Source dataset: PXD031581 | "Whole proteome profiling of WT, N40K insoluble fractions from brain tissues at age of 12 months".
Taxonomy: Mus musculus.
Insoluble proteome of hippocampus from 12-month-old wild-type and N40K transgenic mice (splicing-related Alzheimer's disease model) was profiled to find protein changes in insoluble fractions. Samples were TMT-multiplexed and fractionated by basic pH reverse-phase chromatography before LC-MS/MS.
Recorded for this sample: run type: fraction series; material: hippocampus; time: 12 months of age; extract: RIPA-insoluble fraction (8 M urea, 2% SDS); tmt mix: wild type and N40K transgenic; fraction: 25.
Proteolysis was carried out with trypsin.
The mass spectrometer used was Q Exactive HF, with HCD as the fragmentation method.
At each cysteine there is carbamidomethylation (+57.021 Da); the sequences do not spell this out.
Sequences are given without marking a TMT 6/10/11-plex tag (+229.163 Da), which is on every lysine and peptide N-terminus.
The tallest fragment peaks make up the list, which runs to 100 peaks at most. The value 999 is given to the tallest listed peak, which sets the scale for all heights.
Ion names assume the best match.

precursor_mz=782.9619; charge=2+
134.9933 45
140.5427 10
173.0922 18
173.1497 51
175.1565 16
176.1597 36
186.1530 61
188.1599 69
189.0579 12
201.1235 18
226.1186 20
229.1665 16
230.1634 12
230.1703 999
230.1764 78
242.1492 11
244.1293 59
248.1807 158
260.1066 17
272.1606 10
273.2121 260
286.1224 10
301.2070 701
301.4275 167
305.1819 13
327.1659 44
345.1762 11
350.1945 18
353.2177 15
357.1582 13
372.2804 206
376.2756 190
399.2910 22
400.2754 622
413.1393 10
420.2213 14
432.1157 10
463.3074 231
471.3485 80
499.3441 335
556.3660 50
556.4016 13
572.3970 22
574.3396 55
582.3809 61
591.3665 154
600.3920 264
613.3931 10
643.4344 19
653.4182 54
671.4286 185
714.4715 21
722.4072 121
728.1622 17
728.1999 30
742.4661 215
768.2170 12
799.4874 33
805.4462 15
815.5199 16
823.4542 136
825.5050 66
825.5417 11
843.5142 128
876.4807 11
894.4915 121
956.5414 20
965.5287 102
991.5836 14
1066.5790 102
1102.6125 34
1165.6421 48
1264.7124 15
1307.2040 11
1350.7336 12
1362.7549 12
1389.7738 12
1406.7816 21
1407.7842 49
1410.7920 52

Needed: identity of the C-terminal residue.
K, lysine.

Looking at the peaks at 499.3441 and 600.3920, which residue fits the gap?
The separation is 101.0479, consistent with threonine (T) at residue mass 101.0477.

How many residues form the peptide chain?
11 residues long.

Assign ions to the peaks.
376.28 y1+, 463.31 y2+, 591.37 y3+, 722.41 y4+, 823.45 y5+, 894.49 y6+, 965.53 y7+, 1066.58 y8+, 1165.64 y9+, 1264.71 y10+, 301.21 b1+, 400.28 b2+, 499.34 b3+, 600.39 b4+, 671.43 b5+, 742.47 b6+, 843.51 b7+, 1102.61 b9+, 574.34 y3-NH3+, 805.45 y5-H2O+, 876.48 y6-H2O+, 582.38 b4-H2O+, 653.42 b5-H2O+, 825.51 b7-H2O+, 956.54 b8-H2O+, 273.21 a1+, 372.28 a2+, 471.35 a3+, 572.40 a4+, 643.43 a5+, 714.47 a6+, 815.52 a7+, 173.09 internal TA, 201.12 internal VT, 226.12 internal TAA-H2O, 244.13 internal TAA, 260.11 internal MQ, 272.16 internal VTA, 345.18 internal TAAT, 230.17 intact tag

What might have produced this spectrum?
AVVTAATMQSK
How sure: secure, 99%

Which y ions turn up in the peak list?
y1, y2, y3, y4, y5, y6, y7, y8, y9 and y10.

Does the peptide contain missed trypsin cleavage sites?
Missed sites: 0.

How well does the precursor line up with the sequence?
We calculate m/z 782.9603, so the error is +2.1 ppm.